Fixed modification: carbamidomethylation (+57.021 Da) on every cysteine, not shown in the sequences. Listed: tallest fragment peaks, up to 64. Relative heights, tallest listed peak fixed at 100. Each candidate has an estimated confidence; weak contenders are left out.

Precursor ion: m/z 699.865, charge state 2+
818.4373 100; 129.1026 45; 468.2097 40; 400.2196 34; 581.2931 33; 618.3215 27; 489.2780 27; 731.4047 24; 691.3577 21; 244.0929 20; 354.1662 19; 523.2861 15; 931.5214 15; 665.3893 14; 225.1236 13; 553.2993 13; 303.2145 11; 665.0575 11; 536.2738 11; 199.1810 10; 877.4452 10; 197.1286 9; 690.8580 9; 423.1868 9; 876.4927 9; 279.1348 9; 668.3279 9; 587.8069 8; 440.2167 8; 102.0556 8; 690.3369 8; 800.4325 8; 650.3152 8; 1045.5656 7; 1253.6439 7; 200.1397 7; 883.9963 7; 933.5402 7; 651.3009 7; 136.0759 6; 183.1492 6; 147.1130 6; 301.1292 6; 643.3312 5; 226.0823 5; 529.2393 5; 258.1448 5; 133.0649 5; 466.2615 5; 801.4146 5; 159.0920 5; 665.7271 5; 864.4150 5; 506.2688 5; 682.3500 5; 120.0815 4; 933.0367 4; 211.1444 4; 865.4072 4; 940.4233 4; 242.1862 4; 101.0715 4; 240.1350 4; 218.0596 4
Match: [Gln->pyro-Glu]-QLENISLEGERK
P(correct): 0.99
Modifications: cyclisation to pyroglutamate on the N-terminus | Chemical formula: C59H99N17O22 | Intensity explained: 68% | Source protein: 5'-3' exoribonuclease 1 (XRN1, P22147) | Neutral mass: 1397.715 Da | Order taken from the database: Q1-L2, G9-E10
Marked peaks: [(147.1130, "y1+"), (303.2145, "y2+"), (489.2780, "y4+"), (618.3215, "y5+"), (731.4047, "y6+"), (818.4373, "y7+"), (931.5214, "y8+"), (466.2615, "y8++"), (1045.5656, "y9+"), (523.2861, "y9++"), (587.8069, "y10++"), (225.1236, "b2+"), (354.1662, "b3+"), (468.2097, "b4+"), (581.2931, "b5+"), (668.3279, "b6+"), (129.1026, "y1-H2O+"), (800.4325, "y7-H2O+"), (801.4146, "y7-NH3+"), (650.3152, "b6-H2O+"), (651.3009, "b6-NH3+"), (197.1286, "a2+"), (440.2167, "a4+"), (553.2993, "a5+"), (690.8580, "precursor-H2O++"), (691.3577, "precursor-NH3++"), (226.0823, "int(EN-H2O)"), (244.0929, "int(EN)"), (101.0715, "Q immonium"), (102.0556, "E immonium")]

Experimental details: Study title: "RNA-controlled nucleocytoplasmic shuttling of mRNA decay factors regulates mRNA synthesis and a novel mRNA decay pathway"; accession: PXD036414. Sample from Saccharomyces cerevisiae. Sample conditions: treatment: anti-FLAG pull-down (bait Xrn1-FLAG); extract: SDS-PAGE in-gel tryptic digest. The peptides result from digestion with trypsin. Recorded with HCD fragmentation (instrument: Q Exactive).